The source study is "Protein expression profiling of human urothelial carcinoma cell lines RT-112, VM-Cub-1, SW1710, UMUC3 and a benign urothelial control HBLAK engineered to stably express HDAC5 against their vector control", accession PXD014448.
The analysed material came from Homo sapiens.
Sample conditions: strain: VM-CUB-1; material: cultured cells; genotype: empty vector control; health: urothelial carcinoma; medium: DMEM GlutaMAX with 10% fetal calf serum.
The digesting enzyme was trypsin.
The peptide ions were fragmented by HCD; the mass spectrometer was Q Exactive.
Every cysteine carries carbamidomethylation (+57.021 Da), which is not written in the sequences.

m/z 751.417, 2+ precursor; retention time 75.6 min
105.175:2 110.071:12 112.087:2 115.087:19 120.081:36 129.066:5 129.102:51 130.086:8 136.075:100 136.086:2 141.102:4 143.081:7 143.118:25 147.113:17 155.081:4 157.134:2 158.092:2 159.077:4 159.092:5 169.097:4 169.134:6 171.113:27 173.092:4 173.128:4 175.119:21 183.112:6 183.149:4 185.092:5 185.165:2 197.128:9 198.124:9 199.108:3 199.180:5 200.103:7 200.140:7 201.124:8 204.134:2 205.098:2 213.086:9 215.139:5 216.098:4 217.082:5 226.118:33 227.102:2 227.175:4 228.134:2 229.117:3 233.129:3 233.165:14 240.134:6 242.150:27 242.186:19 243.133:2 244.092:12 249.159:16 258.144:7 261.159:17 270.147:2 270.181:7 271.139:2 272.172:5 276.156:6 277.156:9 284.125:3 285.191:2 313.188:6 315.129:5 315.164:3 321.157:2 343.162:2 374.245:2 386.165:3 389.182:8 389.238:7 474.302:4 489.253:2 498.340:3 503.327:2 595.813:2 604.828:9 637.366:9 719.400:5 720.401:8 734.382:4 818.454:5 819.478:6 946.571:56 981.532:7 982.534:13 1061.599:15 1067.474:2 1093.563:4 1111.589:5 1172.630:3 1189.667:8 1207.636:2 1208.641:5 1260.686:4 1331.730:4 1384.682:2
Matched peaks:
y1 +R: 175.119
y4 +SLV: 474.302
y5 +Y: 637.366
y8 +PVI: 946.571
y9 +D: 1061.599
y11 +AQ: 1260.686
y12 +A: 1331.730
b2 +AV: 171.113
b3 +A: 242.150
b4 +A: 313.188
y1-NH3: 158.092
y10-NH3: 1172.630
b8-H2O: 734.382
a2: 143.118
a4: 285.191
internal AAQ: 271.139
internal AQD: 315.129
internal AAQD: 386.165
Imm-R-NH3: 112.087
Imm-Y: 136.075
Ranking:
1. AVAAQDPVIYSLVR - 90%
Modified residues: none
Elemental formula: C68H112N18O20
Share of listed intensity explained: 36%
Source protein: Protocadherin Fat 2 (FAT2, Q9NYQ8)
Residues: 2715-2728
Measured neutral mass: 1500.819 Da